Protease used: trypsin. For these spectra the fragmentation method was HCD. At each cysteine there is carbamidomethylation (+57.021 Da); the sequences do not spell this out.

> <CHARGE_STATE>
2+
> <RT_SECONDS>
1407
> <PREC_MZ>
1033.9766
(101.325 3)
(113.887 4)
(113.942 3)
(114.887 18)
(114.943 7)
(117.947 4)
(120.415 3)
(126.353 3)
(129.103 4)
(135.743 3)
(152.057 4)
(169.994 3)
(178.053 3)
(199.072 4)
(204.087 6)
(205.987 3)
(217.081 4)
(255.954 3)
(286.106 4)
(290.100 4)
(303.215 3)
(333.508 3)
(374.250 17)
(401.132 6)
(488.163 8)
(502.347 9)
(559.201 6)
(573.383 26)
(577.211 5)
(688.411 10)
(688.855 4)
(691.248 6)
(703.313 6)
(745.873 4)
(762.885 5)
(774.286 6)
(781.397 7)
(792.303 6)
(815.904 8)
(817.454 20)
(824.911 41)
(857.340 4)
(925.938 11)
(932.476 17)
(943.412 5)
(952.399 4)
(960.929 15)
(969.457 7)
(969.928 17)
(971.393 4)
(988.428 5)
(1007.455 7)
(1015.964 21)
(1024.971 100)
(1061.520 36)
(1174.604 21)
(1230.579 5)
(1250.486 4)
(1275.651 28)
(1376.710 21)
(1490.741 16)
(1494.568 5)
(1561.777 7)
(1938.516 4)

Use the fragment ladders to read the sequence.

The precursor appears at m/z 1033.9766 with charge 2+; its neutral mass is 2065.939 Da.

The y ladder begins at 19.018 (water plus a proton) and is read from the C-terminus:
y2 303.215: +284.197 = a gap that could be K + R
y3 374.250: +71.035 = A
y4 502.347: +128.097 = K
y5 573.383: +71.036 = A
y6 688.411: +115.028 = D
y7 817.454: +129.043 = E
y8 932.476: +115.022 = D
y9 1061.520: +129.044 = E
y10 1174.604: +113.084 = L/I
y11 1275.651: +101.047 = T
y12 1376.710: +101.059 = T
y13 1490.741: +114.031 = N
y14 1561.777: +71.036 = A
Remaining mass between the last y ion and MH+: 505.17 = a gap, left open

In the b series, reading runs from the N-terminus and begins at a proton (1.007):
b2 217.081: +216.074 = a gap that could be D + T, or E + S
b? 577.211: +360.130 = a gap, left open
b? 691.248: +114.037 = N
b? 792.303: +101.055 = T
b? 1250.486: +458.183 = a gap, left open
b? 1494.568: +244.082 = a gap that could be D + E, or M(+15.99) + P

b 217.081 plus y 1561.777 differs from the neutral mass plus two protons by 289.10 = a gap, left open

So far the sequence reads <gap 216.074><gap 289.10>ANTTLEDEDAKA<gap 284.197>, with masses in place of the unread parts. Any L could be I.

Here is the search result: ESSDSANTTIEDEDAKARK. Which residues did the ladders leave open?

- ES: calculated 216.075, observed 216.074
- SDS: calculated 289.091, observed 289.10
- RK: calculated 284.196, observed 284.197
Calculated mass 2065.940 Da; observed 2065.939 Da.

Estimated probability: 0.99
Fragment annotation: 303.215 = y2, 374.250 = y3, 502.347 = y4, 573.383 = y5, 688.411 = y6, 817.454 = y7, 932.476 = y8, 1061.520 = y9, 1174.604 = y10, 1275.651 = y11, 1376.710 = y12, 688.855 = y12++, 1490.741 = y13, 745.873 = y13++, 1561.777 = y14, 781.397 = y14++, 824.911 = y15++, 925.938 = y17++, 969.457 = y18++, 217.081 = b2, 577.211 = b6, 691.248 = b7, 792.303 = b8, 1250.486 = b12, 1494.568 = b14, 960.929 = b18++, 129.103 = y1-H2O, 815.904 = y15-H2O++, 199.072 = b2-H2O, 286.106 = b3-H2O, 401.132 = b4-H2O, 488.163 = b5-H2O, 559.201 = b6-H2O, 774.286 = b8-H2O, 988.428 = b10-H2O, 952.399 = b18-NH3++, 1024.971 = parent-H2O++, 290.100 = int SSD